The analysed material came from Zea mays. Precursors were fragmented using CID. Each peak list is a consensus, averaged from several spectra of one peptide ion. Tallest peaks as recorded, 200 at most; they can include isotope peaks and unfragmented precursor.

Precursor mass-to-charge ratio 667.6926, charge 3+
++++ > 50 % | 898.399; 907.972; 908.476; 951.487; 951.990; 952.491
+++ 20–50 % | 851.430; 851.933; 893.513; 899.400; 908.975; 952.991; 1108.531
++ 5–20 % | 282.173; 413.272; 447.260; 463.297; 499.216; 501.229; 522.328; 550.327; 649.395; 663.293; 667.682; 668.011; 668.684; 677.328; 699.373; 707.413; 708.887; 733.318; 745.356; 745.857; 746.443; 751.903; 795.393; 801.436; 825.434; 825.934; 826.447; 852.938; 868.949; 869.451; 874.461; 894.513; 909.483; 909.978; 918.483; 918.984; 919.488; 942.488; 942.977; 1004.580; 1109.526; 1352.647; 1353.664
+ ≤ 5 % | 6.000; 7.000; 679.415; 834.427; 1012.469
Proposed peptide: VSLIVHPFPLPYHTYAF
Est. probability: 0.99
Modifications: none
Calculated mass: 2000.0560 Da
Bond coverage: 12 of 16
Order taken from the database: P9-L10, P11-H13, Y15-A16
Assignments: 501.229 (y4+), 898.399 (y7+), 1108.531 (y9+), 1352.647 (y11+), 745.356 (y12++), 851.430 (y14++), 907.972 (y15++), 951.487 (y16++), 413.272 (b4+), 649.395 (b6+), 746.443 (b7+), 893.513 (b8+), 447.260 (b8++), 801.436 (b14++), 918.483 (b16++), 942.488 (y16-H2O++), 667.682 (prec+++), 463.297 (internal-LIVH), 499.216 (internal-PYHT), 733.318 (internal-PYHTYA), 668.011 (prec+++ isotope), 745.857 (y12++ isotope), 851.933 (y14++ isotope), 894.513 (b8+ isotope), 899.400 (y7+ isotope), 908.476 (y15++ isotope), 908.975 (y15++ 2nd isotope), 909.483 (y15++ 3rd isotope), 918.984 (b16++ isotope), 919.488 (b16++ 2nd isotope), 942.977 (y16-H2O++ isotope), 951.990 (y16++ isotope), 952.491 (y16++ 2nd isotope), 952.991 (y16++ 3rd isotope), 1109.526 (y9+ isotope), 1353.664 (y11+ isotope)